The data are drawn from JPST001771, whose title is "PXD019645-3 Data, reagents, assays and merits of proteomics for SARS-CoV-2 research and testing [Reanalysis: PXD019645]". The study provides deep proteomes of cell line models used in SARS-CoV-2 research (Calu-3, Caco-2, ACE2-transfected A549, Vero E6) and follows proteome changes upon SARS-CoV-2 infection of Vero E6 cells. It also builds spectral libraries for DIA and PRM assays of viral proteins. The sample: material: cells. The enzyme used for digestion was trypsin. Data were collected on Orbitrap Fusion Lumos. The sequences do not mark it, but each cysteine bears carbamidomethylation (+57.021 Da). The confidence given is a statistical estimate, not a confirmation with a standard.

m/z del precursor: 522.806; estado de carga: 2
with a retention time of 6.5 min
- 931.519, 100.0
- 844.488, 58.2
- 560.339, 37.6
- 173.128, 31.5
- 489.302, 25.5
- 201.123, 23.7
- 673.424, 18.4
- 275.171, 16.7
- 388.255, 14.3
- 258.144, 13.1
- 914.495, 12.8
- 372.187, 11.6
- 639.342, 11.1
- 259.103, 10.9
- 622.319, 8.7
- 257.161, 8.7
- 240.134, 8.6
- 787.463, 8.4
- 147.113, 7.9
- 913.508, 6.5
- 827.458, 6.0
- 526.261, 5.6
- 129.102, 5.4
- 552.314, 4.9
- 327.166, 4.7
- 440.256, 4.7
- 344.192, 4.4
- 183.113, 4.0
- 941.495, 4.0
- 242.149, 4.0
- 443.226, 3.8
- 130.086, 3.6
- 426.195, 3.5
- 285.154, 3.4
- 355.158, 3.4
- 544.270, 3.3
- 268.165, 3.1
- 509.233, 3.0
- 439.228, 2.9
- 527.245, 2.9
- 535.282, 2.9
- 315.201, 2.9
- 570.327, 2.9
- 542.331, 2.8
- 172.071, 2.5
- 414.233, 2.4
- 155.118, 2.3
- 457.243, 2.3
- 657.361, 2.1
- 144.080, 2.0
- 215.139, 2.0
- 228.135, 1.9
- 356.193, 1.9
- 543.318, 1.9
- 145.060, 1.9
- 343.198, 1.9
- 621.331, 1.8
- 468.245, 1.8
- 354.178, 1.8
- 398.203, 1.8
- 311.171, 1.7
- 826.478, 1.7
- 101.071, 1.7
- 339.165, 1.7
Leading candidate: ISGNLATIQK
Confidence: high
Could also be: none in contention
Calculated mass: 1043.5975 Da
Matched intensity: 86%
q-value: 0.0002
Precursor neutral mass: 1043.597 Da
Ions assigned:
| m/z | ion |
|---|---|
| 147.11 | y_1 |
| 275.17 | y_2 |
| 388.26 | y_3 |
| 489.30 | y_4 |
| 560.34 | y_5 |
| 673.42 | y_6 |
| 787.46 | y_7 |
| 844.49 | y_8 |
| 931.52 | y_9 |
| 201.12 | b_2 |
| 258.14 | b_3 |
| 372.19 | b_4 |
| 657.36 | b_7 |
| 129.10 | y_1-H2O |
| 130.09 | y_1-NH3 |
| 257.16 | y_2-H2O |
| 542.33 | y_5-H2O |
| 543.32 | y_5-NH3 |
| 826.48 | y_8-H2O |
| 827.46 | y_8-NH3 |
| 414.23 | y_8-NH3++ |
| 913.51 | y_9-H2O |
| 914.50 | y_9-NH3 |
| 183.11 | b_2-H2O |
| 240.13 | b_3-H2O |
| 354.18 | b_4-H2O |
| 355.16 | b_4-NH3 |
| 468.25 | b_5-NH3 |
| 639.34 | b_7-H2O |
| 173.13 | a_2 |
| 344.19 | a_4 |
| 145.06 | int(SG) |
| 172.07 | int(GN) |
| 215.14 | int(TI) |
| 228.14 | int(NL) |
| 242.15 | int(IQ) |
| 259.10 | int(SGN) |
| 285.15 | int(GNL) |
| 343.20 | int(TIQ) |
| 356.19 | int(GNLA) |
| 101.07 | imm(Q) |